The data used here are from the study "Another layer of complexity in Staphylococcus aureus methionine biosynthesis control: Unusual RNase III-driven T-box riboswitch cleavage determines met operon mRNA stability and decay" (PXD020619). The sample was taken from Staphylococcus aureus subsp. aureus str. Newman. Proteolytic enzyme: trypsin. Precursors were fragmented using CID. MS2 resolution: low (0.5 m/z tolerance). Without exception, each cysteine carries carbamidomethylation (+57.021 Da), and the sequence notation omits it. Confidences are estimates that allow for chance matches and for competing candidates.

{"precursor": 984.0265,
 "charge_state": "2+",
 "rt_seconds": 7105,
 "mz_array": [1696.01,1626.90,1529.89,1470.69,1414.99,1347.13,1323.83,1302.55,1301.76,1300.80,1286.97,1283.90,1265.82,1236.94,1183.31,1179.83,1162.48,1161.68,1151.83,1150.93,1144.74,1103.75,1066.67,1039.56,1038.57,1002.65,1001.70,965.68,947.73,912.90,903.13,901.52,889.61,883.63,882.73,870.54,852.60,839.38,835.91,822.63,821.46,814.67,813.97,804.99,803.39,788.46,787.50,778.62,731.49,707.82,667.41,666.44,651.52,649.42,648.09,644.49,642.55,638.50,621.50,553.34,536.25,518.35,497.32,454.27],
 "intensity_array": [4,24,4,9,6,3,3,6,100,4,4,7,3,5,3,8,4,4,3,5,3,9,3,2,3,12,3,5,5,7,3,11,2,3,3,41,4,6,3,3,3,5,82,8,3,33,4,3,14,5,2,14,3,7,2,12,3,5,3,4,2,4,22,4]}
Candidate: LNLPDLPTTTIGSFPQSR(+10)
Reliability: confident, 99%
Mods: a heavy SILAC label on R18 | Theoretical neutral mass: 1966.0399 Da | Mass error: -0.7 ppm | Backbone bonds with an ion: 13 of 17 | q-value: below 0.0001 | Protein match: 5-methyltetrahydropteroyltriglutamate--homocysteine methyltransferase (metE, A6QE38) | Location: 410-427 | Species: Staphylococcus aureus | Measured neutral mass: 1966.038 Da | Order not shown by the fragments: L1-N2, P7-T8, P15-Q16, S17-R18
Labelled peaks: {"497.32": "y4+", "553.34": "b5+", "638.50": "a6+", "644.49": "y5+", "649.42": "b6-NH3+", "651.52": "y12++", "666.44": "b6+", "667.41": "b6+ iso1", "731.49": "y6+", "788.46": "y7+", "813.97": "y15++", "870.54": "y16++", "883.63": "y8-H2O+", "901.52": "y8+", "947.73": "b9-H2O+", "965.68": "b9+", "1002.65": "y9+", "1066.67": "b10+", "1103.75": "y10+", "1161.68": "b11-H2O+", "1179.83": "b11+", "1301.76": "y12+", "1323.83": "b13+", "1414.99": "y13+", "1470.69": "b14+", "1529.89": "y14+", "1626.90": "y15+", "1696.01": "b16+"}